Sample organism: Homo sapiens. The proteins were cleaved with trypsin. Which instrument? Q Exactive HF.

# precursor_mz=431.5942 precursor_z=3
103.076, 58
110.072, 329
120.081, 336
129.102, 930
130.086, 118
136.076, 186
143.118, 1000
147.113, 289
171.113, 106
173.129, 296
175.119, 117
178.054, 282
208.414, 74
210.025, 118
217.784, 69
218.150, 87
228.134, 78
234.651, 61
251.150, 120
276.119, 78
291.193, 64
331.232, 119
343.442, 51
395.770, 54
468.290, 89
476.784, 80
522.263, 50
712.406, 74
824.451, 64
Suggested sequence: GLGIKQDIHLAK
How sure: secure, 99%
Modified residues: none
Molecular formula: C58H101N17O16
Calculated mass: 1291.7612 Da
Precursor error: -0.3 ppm
Intensity explained: 67%
Bond coverage: 9 of 11
Protein match: Protein sel-1 homolog 1 (SEL1L, Q9UBV2)
Neutral mass: 1291.761 Da
Ions assigned: 147.113 (y1), 218.150 (y2), 331.232 (y3), 468.290 (y4), 234.651 (y4 2+), 291.193 (y5 2+), 824.451 (y7), 476.784 (y8 2+), 171.113 (b2), 228.134 (b3), 712.406 (b7), 129.102 (y1-H2O), 130.086 (y1-NH3), 143.118 (a2), 251.150 (int(IH)), 110.072 (imm. H)